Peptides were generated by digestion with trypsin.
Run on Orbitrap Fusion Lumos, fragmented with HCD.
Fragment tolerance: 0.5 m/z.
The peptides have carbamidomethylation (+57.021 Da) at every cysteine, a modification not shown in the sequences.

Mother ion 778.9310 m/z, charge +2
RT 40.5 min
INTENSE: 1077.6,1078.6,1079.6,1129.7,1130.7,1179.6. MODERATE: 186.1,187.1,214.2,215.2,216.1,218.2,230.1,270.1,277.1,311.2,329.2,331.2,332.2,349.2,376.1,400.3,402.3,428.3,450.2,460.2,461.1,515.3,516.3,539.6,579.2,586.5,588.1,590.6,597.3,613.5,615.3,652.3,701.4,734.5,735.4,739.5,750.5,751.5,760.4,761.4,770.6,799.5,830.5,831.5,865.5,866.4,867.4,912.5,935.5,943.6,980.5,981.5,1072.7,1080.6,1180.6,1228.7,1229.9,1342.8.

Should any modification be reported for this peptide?
Modifications to report: none.

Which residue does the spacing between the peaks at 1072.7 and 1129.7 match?
The distance between the peaks is 57.0, which fits the residue mass of glycine (G), 57.0.

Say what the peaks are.
218.2 y2 | 331.2 y3 | 402.3 y4 | 586.5 y6 | 701.4 y7 | 830.5 y8 | 943.6 y9 | 1072.7 y10 | 1129.7 y11 | 1228.7 y12 | 1342.8 y13 | 215.2 b2 | 329.2 b3 | 428.3 b4 | 311.2 b3-H2O | 597.3 b6-NH3 | 400.3 a4 | 831.5 y8 M+1 | 1130.7 y11 M+1 | 1229.9 y12 M+1

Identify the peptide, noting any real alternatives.
ITNVGELEDALALAK
How sure: 99%

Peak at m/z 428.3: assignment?
The annotation at m/z 428.3 is b4, which stands for the first 4 residues (ITNV), charge 1+.